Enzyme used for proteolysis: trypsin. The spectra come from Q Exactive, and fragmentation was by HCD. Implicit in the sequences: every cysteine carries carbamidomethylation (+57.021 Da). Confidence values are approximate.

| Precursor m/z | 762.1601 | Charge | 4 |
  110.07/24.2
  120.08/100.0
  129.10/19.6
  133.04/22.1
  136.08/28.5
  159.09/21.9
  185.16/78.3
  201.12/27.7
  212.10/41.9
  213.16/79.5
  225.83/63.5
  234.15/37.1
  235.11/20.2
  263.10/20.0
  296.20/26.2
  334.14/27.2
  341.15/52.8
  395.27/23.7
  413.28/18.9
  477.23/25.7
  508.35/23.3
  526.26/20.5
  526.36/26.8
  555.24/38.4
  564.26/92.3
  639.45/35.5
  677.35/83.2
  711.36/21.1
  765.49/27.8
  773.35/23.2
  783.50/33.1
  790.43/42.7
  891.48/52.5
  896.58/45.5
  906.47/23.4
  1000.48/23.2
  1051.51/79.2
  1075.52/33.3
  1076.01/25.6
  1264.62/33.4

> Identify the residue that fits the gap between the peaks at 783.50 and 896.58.
The difference is 113.08, which corresponds to leucine or isoleucine (L/I), residue mass 113.08.

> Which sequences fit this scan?
LVLSLLSGLPNEVDFAINVCTLLSNESK - 99%

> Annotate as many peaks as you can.
120.08 → imm. F
129.10 → y1-H2O
133.04 → imm. C(cam)
185.16 → a2
201.12 → int(LS)
212.10 → int(PN)
213.16 → b2
234.15 → y2
235.11 → int(DF-CO)
263.10 → int(DF)
334.14 → int(DFA)
341.15 → int(PNE)
395.27 → b4-H2O
413.28 → b4
477.23 → y4
508.35 → b5-H2O
526.26 → y9++
526.36 → b5
555.24 → int(PNEVD)
564.26 → y5
639.45 → b6
677.35 → y6
765.49 → b8-H2O
783.50 → b8
790.43 → y7
891.48 → y8
896.58 → b9
1051.51 → y9
1075.52 → y19++
1264.62 → y11

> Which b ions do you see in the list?
b2, b4, b5, b6, b8 and b9.

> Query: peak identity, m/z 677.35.
m/z 677.35 is y6: the last 6 residues (LSNESK), charge 1+.

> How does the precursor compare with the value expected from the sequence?
The calculated m/z comes out at 762.1599, for an error of +0.3 ppm.

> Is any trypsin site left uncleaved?
Zero missed sites.